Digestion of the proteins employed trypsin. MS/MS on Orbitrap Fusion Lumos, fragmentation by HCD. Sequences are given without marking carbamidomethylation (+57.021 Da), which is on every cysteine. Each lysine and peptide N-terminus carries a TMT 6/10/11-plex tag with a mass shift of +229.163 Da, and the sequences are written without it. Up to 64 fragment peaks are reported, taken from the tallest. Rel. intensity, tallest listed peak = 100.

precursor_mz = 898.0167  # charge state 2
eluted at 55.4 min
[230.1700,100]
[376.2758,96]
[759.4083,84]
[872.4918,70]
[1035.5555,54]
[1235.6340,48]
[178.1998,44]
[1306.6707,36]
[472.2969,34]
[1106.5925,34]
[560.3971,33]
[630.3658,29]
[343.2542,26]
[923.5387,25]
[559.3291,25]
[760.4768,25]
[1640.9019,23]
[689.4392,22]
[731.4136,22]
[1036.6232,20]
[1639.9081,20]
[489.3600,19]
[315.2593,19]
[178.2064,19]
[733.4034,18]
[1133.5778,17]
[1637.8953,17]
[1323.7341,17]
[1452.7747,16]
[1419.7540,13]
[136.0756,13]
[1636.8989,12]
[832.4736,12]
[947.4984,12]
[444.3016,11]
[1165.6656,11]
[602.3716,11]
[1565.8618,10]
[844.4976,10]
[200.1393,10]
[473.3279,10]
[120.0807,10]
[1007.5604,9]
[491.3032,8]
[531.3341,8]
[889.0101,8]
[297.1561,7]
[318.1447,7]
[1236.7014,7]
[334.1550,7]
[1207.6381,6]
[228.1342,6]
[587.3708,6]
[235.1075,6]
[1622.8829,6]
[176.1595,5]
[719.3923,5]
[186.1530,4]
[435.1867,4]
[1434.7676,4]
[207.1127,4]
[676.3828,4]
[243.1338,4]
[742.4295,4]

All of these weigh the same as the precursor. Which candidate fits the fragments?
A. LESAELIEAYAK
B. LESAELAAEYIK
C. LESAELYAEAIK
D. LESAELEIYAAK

LESAELYAEAIK, option C.

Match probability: 99%
Labelled peaks: 230.1700: cleaved tag | 376.2758: y(1) | 759.4083: b(5) | 872.4918: b(6) | 1035.5555: b(7) | 1235.6340: b(9) | 1306.6707: b(10) | 472.2969: b(2) | 1106.5925: b(8) | 560.3971: y(3) | 630.3658: b(4) | 343.2542: b(1) | 923.5387: y(6) | 559.3291: b(3) | 760.4768: y(5) | 689.4392: y(4) | 731.4136: a(5) | 1036.6232: y(7) | 489.3600: y(2) | 315.2593: a(1) | 1323.7341: y(10) | 1452.7747: y(11) | 1419.7540: b(11) | 136.0756: imm Y | 444.3016: a(2) | 1165.6656: y(8) | 602.3716: a(4) | 844.4976: a(6) | 1007.5604: a(7) | 531.3341: a(3) | 889.0101: p-H2O^2+ | 1236.7014: y(9) | 1207.6381: a(9) | 235.1075: internal-YA | 435.1867: internal-YAEA | 1434.7676: y(11)-H2O | 207.1127: internal-YA-CO | 243.1338: internal-EL